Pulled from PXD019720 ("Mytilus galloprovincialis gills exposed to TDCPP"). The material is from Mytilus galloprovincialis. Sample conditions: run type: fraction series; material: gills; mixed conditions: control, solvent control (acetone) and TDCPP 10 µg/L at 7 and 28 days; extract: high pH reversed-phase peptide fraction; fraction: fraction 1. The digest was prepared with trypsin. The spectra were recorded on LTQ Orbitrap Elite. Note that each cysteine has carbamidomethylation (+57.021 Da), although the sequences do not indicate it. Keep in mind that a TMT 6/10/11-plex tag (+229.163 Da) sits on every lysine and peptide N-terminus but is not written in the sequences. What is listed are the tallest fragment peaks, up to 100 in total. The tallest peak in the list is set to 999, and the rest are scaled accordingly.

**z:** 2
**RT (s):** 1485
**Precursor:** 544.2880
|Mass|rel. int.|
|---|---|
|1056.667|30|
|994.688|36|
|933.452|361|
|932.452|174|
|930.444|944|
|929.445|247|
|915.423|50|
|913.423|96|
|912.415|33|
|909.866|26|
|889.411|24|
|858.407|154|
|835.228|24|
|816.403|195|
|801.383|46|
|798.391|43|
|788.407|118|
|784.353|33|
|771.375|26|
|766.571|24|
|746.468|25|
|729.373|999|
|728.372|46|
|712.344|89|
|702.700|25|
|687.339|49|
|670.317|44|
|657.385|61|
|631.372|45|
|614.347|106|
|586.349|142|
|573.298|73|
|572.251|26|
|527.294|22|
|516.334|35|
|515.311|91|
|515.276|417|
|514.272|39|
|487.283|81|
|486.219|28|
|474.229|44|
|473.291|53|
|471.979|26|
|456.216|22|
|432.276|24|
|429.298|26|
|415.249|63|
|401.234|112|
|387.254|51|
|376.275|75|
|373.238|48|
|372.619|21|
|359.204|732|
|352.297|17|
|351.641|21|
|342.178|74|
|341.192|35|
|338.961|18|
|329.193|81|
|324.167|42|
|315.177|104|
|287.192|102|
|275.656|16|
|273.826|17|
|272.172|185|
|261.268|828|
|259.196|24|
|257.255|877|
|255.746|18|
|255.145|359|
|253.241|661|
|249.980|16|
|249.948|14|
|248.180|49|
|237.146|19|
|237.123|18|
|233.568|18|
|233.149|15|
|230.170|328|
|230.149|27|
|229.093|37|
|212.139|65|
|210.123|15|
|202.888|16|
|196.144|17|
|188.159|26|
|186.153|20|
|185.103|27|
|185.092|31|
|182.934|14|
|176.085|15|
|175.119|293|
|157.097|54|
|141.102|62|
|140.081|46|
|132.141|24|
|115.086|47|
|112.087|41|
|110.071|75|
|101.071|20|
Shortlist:
* GNNVDSPR	99%
Modifications: only the fixed ones; Precursor mass error: -0.6 ppm; Backbone bonds with an ion: 7 of 7; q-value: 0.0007; Protein's organism: Mytilus galloprovincialis; Precursor neutral mass: 1086.561 Da
Labelled peaks:
112.087 → R-NH3 immonium
175.119 → y1
230.170 → whole tag
255.145 → y2-NH3
259.196 → a1
272.172 → y2
287.192 → b1
341.192 → y3-H2O
342.178 → y3-NH3
359.204 → y3
373.238 → a2
401.234 → b2
456.216 → y4-H2O
474.229 → y4
487.283 → a3
515.276 → b3
573.298 → y5
586.349 → a4
614.347 → b4
670.317 → y6-NH3
687.339 → y6
712.344 → b5-NH3
729.373 → b5
784.353 → y7-NH3
788.407 → a6
798.391 → b6-H2O
801.383 → y7
816.403 → b6